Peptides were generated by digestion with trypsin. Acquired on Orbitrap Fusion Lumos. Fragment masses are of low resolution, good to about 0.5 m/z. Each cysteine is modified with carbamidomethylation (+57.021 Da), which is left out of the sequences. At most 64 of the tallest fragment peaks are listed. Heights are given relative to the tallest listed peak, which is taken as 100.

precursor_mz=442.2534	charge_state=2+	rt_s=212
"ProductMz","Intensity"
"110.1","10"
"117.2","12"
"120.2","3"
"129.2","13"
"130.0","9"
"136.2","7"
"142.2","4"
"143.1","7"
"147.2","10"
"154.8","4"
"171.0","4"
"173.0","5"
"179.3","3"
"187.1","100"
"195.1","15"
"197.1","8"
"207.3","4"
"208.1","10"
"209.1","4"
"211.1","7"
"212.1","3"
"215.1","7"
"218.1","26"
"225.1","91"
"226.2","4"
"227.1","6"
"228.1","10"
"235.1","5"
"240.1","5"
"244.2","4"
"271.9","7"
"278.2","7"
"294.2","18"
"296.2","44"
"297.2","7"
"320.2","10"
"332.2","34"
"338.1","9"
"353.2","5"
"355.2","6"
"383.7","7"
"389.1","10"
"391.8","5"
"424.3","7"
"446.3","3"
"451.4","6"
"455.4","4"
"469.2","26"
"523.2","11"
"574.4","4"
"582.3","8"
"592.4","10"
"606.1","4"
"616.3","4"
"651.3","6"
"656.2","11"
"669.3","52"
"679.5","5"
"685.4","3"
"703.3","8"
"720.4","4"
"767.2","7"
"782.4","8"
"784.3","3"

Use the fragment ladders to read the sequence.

The precursor appears at m/z 442.2534 with charge 2+; its neutral mass is 882.492 Da.

y series, C-terminal end first, starting from the mass of water plus a proton (19.018):
y1 147.2: +128.2 = K/Q
y2 218.1: +70.9 = A
y 332.2: +114.1 = tentatively N, or G + G
y 469.2: +137.0 = H
y 582.3: +113.1 = L/I
y 669.3: +87.0 = S
y 782.4: +113.1 = L/I
Interval from the last y ion to the full peptide (MH+): 101.1 = T

That gives TLSLH[114.1]A(K/Q); these steps do not settle the rest. I and L are not distinguished.

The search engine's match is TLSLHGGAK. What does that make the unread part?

114.1: GG, 114.043 by calculation
The peptide's calculated mass is 882.492 Da.

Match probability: 0.99
Interpreted peaks:
- 147.2: y1
- 218.1: y2
- 332.2: y4
- 469.2: y5
- 582.3: y6
- 669.3: y7
- 782.4: y8
- 215.1: b2
- 651.3: y7-H2O
- 197.1: b2-H2O
- 296.2: b6-H2O++
- 187.1: a2
- 110.1: imm. H